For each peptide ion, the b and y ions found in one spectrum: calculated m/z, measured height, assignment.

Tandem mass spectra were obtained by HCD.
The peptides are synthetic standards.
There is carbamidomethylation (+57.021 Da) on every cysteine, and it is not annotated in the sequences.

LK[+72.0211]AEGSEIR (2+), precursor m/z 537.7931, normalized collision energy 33
175.119 <53> = y1
288.203 <102> = y2
314.207 <181> = b2
385.245 <54> = b3
417.246 <7> = y3
481.251 <59> = y8²⁺
504.278 <19> = y4
514.287 <4> = b4
561.299 <175> = y5
690.342 <247> = y6
761.379 <999> = y7
961.495 <120> = y8

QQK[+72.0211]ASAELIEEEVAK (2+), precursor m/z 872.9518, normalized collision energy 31
147.113 <999> = y1
218.150 <472> = y2
257.124 <574> = b2
317.218 <286> = y3
446.261 <338> = y4
457.241 <268> = b3
521.282 <8> = b9²⁺
528.278 <223> = b4
530.282 <118> = y9²⁺
575.304 <445> = y5
585.804 <9> = b10²⁺
650.325 <21> = b11²⁺
686.347 <149> = b6
704.346 <456> = y6
744.893 <34> = y13²⁺
799.899 <135> = b14²⁺
817.430 <453> = y7
928.473 <155> = b8
930.514 <469> = y8
1041.557 <167> = b9
1059.557 <394> = y9
1130.594 <333> = y10
1217.626 <869> = y11
1288.663 <687> = y12
1299.643 <105> = b11
1488.779 <241> = y13

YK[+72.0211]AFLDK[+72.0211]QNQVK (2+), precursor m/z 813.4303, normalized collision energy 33
147.113 <92> = y1
246.181 <60> = y2
364.187 <892> = b2
374.240 <56> = y3
435.224 <707> = b3
488.283 <202> = y4
582.292 <89> = b4
616.341 <155> = y5
695.376 <39> = b5
810.403 <56> = b6
816.457 <348> = y6
931.484 <454> = y7
1044.568 <483> = y8
1138.578 <30> = b8
1191.637 <570> = y9
1262.674 <999> = y10
1462.790 <30> = y11

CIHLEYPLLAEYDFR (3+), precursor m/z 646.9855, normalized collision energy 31
175.119 <568> = y1
322.187 <914> = y2
327.157 <27> = b5²⁺
408.689 <141> = b6²⁺
411.181 <210> = b3
437.214 <209> = y3
457.215 <303> = b7²⁺
524.265 <104> = b4
600.278 <342> = y4
653.308 <314> = b5
729.320 <358> = y5
800.357 <643> = y6
816.371 <999> = b6
833.417 <74> = y13²⁺
913.424 <594> = b7
913.441 <594> = y7
1026.508 <277> = b8

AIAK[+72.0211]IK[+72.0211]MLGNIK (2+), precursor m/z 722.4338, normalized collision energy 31
147.113 <487> = y1
185.128 <861> = b2
256.166 <262> = b3
260.197 <309> = y2
374.240 <96> = y3
385.245 <446> = b6²⁺
431.261 <496> = y4
456.282 <456> = b4
494.797 <22> = y8²⁺
544.345 <427> = y5
569.366 <62> = b5
594.855 <119> = y9²⁺
675.386 <519> = y6
769.482 <19> = b6
875.502 <999> = y7
900.522 <22> = b7
988.586 <904> = y8
1013.606 <48> = b8
1188.702 <145> = y9
1259.739 <354> = y10

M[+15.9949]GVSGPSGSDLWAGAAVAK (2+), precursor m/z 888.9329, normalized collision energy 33
147.113 <362> = y1
205.064 <630> = b2
218.150 <205> = y2
304.133 <999> = b3
317.218 <128> = y3
388.255 <235> = y4
391.165 <176> = b4
448.186 <104> = b5
516.314 <523> = y6
587.351 <413> = y7
773.430 <309> = y8
886.515 <168> = y9
1001.541 <175> = y10
1145.595 <310> = y12
1232.627 <160> = y13
1329.680 <443> = y14
1386.701 <311> = y15
1473.733 <476> = y16